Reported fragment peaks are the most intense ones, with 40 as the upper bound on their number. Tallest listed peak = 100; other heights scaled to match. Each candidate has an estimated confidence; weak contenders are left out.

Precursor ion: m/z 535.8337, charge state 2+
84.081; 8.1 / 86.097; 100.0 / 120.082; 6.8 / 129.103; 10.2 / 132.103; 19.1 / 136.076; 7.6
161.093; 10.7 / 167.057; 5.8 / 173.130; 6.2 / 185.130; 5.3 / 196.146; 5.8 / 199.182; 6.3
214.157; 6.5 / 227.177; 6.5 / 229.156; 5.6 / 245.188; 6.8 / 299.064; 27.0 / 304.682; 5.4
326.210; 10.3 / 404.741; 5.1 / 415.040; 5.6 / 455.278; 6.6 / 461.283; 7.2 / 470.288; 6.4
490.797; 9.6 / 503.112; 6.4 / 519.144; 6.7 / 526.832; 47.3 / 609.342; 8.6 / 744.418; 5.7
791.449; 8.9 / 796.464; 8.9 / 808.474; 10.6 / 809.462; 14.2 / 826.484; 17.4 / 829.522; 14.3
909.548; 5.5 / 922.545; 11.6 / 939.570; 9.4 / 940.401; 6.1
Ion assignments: y1 132.103; y2 245.188; y7 829.522; b7 826.484; b8 939.570; b8++ 470.288; y2-H2O 227.177; b5-NH3 609.342; b5-H2O++ 304.682; b7-H2O 808.474; b7-NH3 809.462; b7-H2O++ 404.741; b8-NH3 922.545; b8-H2O++ 461.283; a2 214.157; prec-H2O++ 526.832; immonium L/I 86.097
Proposed sequence: QILRDLSLL
ID confidence: highly likely, 90%
Mods: none | Elemental formula: C48H87N13O14 | Calculated mass: 1069.6495 Da | Precursor error: +3.1 ppm | Matched intensity: 61% | Precursor neutral mass: 1069.653 Da

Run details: Sample species: Homo sapiens. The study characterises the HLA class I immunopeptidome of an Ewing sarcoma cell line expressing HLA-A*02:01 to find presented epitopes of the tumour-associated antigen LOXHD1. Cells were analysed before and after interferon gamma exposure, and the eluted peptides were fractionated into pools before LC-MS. Experimental condition: run type: fraction series; strain: SK-N-MC expressing HLA-A*02:01; material: cells; health: Ewing sarcoma; treatment: interferon gamma; dose: 100 IU/mL; time: 24 h; extract: HLA class I peptides (bb7.2 immunoprecipitation); fraction: 3. The spectra come from peptides that were not subjected to protease digestion. How were the spectra acquired? On Orbitrap Fusion, using HCD.